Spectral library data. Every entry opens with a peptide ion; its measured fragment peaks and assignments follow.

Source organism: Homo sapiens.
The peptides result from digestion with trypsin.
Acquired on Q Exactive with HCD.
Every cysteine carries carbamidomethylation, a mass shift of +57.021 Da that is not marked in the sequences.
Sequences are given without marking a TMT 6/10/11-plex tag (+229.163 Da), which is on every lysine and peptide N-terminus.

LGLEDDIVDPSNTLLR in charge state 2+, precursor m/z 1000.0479
136.076 2
175.119 10 y1
188.160 2
230.170 22 cleaved tag
248.181 2
271.177 2 y2-NH3
299.136 2 internal PSN
315.259 8 a1
343.255 9 b1
376.275 2
382.173 3
400.183 2 internal PSNT
400.276 8 b2
485.365 4 a3
495.257 2
502.335 2 y4
513.267 2 internal PSNTL
513.360 6 b3
599.353 2 y5-NH3
614.408 2 a4
642.403 6 b4
756.433 3
757.430 11 b5
782.452 4 y7-H2O
783.439 4 y7-NH3
800.463 100 y7
872.457 25 b6
915.492 2 y8
985.541 9 b7
991.043 2 precursor-H2O 2+
1084.611 7 b8
1127.645 6 y10
1181.624 2 b9-H2O
1199.636 30 b9
1242.671 4 y11
1357.699 3 y12
1486.734 2 y13
1656.848 3 y15
1841.981 3
1844.970 2
Confidence: 99%

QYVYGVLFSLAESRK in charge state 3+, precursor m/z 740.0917
120.081 32 imm F
136.076 31 imm Y
159.092 11
175.119 10
188.160 11
199.108 9
230.170 100 cleaved tag
248.181 29
310.208 22 y3 2+
330.234 23 a1
358.229 53 b1
376.276 53 y1
493.300 13 a2
521.293 43 b2
592.366 9 a3
602.384 15 y3-NH3
619.410 13 y3
620.361 38 b3
640.385 14 y9 2+
718.426 12 y11 2+
731.426 12 y4-NH3
783.426 17 b4
799.959 26 y12 2+
802.464 19 y5-NH3
819.490 11 y5
840.446 51 b5
849.494 14 y13 2+
911.524 10 a6
931.017 28 y14 2+
939.514 39 b6
1002.577 12 y7-NH3
1019.606 21 y7
1030.574 16
1031.075 46
1052.600 19 b7
1149.653 10 y8-NH3
1166.672 24 y8
1279.757 22 y9
1435.847 14 y11
1598.911 19 y12
Confidence: 99%